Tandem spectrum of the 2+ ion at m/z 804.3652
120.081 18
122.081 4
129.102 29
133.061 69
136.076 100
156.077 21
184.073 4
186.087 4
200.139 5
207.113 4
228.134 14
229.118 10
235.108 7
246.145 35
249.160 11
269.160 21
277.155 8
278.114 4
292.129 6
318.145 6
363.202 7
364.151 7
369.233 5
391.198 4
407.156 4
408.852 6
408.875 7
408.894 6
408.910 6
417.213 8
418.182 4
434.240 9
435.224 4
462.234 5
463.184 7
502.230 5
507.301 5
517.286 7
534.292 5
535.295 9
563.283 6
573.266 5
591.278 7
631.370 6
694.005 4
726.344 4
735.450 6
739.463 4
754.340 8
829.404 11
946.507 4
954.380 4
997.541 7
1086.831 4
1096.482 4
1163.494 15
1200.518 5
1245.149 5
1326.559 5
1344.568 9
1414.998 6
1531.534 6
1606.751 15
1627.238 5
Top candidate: GGIYAEYQDTTYIN
Match confidence: confident, 99%
Modifications: none
Elemental formula: C72H102N16O26
Monoisotopic mass: 1606.7151 Da
Error: +0.5 ppm
Share of listed intensity explained: 53%
Bond coverage: 7 of 13
Protein match: Cathepsin Z (CTSZ, Q9UBR2)
Position in protein: 227-240
Peak labels: 133.061 = y1, 136.076 = Y immonium, 200.139 = a3, 207.113 = internal YA-CO, 228.134 = b3, 229.118 = y2-NH3, 235.108 = internal YA, 246.145 = y2, 249.160 = internal IY-CO, 277.155 = internal IY, 292.129 = internal YQ, 363.202 = a4, 364.151 = internal YAE, 391.198 = b4, 407.156 = internal YQD, 434.240 = a5, 462.234 = b5, 563.283 = a6, 573.266 = b6-H2O, 591.278 = b6, 726.344 = a7, 754.340 = b7, 1344.568 = b12-H2O

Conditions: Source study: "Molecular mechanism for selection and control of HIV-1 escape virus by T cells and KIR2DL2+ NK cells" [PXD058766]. Organisms in this study: Homo sapiens and Human immunodeficiency virus 1. Conditions of this sample: strain: CD4.221-C*12:02; material: B lymphoblastoid cells; treatment: HIV-1 NL4-3 PolV472A infection; genotype: virus Pol V472A mutant; time: 3 days post infection; extract: HLA class I peptides (W6/32 immunoprecipitation); fraction: odd fraction pool. The peptides were analyzed without enzymatic digestion. Analysis was carried out on Q Exactive HF.